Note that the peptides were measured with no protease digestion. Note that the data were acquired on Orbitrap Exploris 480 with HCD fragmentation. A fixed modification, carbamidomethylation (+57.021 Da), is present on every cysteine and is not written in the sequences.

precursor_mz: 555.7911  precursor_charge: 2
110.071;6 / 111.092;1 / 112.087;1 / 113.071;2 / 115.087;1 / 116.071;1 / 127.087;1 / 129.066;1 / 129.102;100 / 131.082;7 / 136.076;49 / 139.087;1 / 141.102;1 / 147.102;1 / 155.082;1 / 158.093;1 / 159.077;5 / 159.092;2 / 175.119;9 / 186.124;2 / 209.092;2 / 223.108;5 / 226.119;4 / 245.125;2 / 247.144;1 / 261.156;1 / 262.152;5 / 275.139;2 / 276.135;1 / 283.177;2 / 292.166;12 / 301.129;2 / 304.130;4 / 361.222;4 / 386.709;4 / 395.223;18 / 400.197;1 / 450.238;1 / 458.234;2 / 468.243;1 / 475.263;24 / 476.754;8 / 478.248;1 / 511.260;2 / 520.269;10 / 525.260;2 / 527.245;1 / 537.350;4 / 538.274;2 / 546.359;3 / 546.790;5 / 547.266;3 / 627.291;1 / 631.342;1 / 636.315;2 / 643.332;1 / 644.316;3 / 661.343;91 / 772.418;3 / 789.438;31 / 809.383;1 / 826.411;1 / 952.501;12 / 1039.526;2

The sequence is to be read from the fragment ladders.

The precursor sits at m/z 555.7911 with charge 2+, so the neutral mass is 1109.568 Da.

y ions in order from the C-terminus, measured from water plus a proton (19.018):
y1 175.119: +156.101 = R
y2 262.152: +87.033 = S
y3 361.222: +99.070 = V
y4 475.263: +114.041 = N
y5 661.343: +186.080 = W
y6 789.438: +128.095 = K
y7 952.501: +163.063 = Y
y8 1039.526: +87.025 = S
Gap from the last y ion to MH+: 71.05 = A

b series read N-terminus first; origin at a proton (1.007):
b2 159.077: +158.070 = a gap, perhaps A + S, or G + T
b4 450.238: +291.161 = a gap, perhaps K + Y
b5 636.315: +186.077 = W

The peptide matched here is ASYKWNVSR; its mass is calculated as 1109.562 Da.

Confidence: 0.99
Ions assigned: 112.09 is immonium R-NH3; 131.08 is a2; 136.08 is immonium Y; 158.09 is y1-NH3; 159.08 is b2; 159.09 is immonium W; 175.12 is y1; 245.13 is y2-NH3; 262.15 is y2; 292.17 is int(YK); 301.13 is int(WN); 304.13 is b3-H2O; 361.22 is y3; 386.71 is y6-NH3++; 395.22 is y6++; 400.20 is int(WNV); 450.24 is b4; 458.23 is y4-NH3; 468.24 is y7-NH3++; 475.26 is y4; 476.75 is y7++; 478.25 is int(YKW); 511.26 is y8-H2O++; 520.27 is y8++; 636.32 is b5; 643.33 is y5-H2O; 644.32 is y5-NH3; 661.34 is y5; 772.42 is y6-NH3; 789.44 is y6; 952.50 is y7; 1039.53 is y8